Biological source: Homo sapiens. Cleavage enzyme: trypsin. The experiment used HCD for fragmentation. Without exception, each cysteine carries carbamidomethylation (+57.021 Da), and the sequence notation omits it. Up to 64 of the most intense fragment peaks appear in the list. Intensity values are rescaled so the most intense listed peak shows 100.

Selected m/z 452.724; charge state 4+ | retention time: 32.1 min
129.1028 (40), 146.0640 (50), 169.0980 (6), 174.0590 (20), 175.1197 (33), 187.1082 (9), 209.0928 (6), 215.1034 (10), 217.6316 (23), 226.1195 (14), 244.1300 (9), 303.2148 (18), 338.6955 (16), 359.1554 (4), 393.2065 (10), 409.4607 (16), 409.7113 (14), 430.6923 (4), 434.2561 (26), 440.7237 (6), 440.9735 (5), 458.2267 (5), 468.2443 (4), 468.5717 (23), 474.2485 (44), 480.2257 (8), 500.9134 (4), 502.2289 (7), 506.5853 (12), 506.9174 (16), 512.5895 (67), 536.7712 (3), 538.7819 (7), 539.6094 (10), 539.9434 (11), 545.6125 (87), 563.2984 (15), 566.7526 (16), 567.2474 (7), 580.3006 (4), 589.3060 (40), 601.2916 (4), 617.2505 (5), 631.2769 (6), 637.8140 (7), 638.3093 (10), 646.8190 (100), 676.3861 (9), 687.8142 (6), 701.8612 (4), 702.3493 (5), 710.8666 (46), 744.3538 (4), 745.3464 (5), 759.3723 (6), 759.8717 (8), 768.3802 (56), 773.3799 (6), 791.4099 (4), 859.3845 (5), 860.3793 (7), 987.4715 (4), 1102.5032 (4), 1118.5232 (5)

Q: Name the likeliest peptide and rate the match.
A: (ac)-MVDKDTERDIEMKR, almost certain

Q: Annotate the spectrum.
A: 175.12 y1; 303.21 y2; 434.26 y3; 217.63 y3^2+; 563.30 y4; 676.39 y5; 338.70 y5^2+; 791.41 y6; 538.78 y8^2+; 589.31 y9^2+; 393.21 y9^3+; 646.82 y10^2+; 710.87 y11^2+; 474.25 y11^3+; 768.38 y12^2+; 512.59 y12^3+; 545.61 y13^3+; 409.46 y13^4+; 174.06 b1; 631.28 b5; 566.75 b9^2+; 687.81 b11^2+; 580.30 y9-H2O^2+; 637.81 y10-H2O^2+; 638.31 y10-NH3^2+; 701.86 y11-H2O^2+; 702.35 y11-NH3^2+; 759.37 y12-H2O^2+; 759.87 y12-NH3^2+; 146.06 a1; 187.11 internal VD-CO; 215.10 internal VD; 244.13 internal DK; 359.16 internal DKD; 458.23 internal VDKD; 502.23 internal DTER; 409.71 y13^4+ isotope